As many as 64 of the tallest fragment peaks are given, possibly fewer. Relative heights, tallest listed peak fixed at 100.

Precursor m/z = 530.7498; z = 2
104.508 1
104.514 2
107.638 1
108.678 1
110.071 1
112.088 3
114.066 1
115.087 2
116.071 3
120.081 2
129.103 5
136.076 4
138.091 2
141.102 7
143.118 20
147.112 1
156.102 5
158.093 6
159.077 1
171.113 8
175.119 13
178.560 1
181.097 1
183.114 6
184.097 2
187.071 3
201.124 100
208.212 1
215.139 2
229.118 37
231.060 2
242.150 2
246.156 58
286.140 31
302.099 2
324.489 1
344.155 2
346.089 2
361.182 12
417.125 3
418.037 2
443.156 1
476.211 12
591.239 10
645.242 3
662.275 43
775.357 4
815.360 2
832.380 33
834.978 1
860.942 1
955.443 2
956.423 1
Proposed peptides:
#1 DLGIADDDAR: 99%
Modifications: none | Theoretical neutral mass: 1059.4833 Da | Mass error: +1.7 ppm | Explained intensity: 87% | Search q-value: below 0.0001 | Protein: Beta-ketoadipyl-CoA thiolase (pcaF, A0ABR4RCN1) | Residues: 336-345 | Measured neutral mass: 1059.485 Da | Stretches of unproven order: D1-L2
Assigned peaks: 112.088 = R-NH3 immonium, 143.118 = LG-CO internal, 158.093 = y1-NH3, 159.077 = AD-CO internal, 171.113 = LG internal, 175.119 = y1, 187.071 = AD internal, 201.124 = a2, 229.118 = b2, 231.060 = DD internal, 242.150 = GIA internal, 246.156 = y2, 286.140 = b3, 302.099 = ADD internal, 344.155 = y3-NH3, 346.089 = DDD internal, 361.182 = y3, 417.125 = ADDD internal, 476.211 = y4, 591.239 = y5, 645.242 = y6-NH3, 662.275 = y6, 775.357 = y7, 815.360 = y8-NH3, 832.380 = y8

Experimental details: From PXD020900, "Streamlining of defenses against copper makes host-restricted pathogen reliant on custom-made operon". The specimen is from Bordetella bronchiseptica. Recorded for this sample: material: cells; medium: Stainer-Scholte medium. Peptides were generated by digestion with trypsin. For these measurements the instrument was Q Exactive.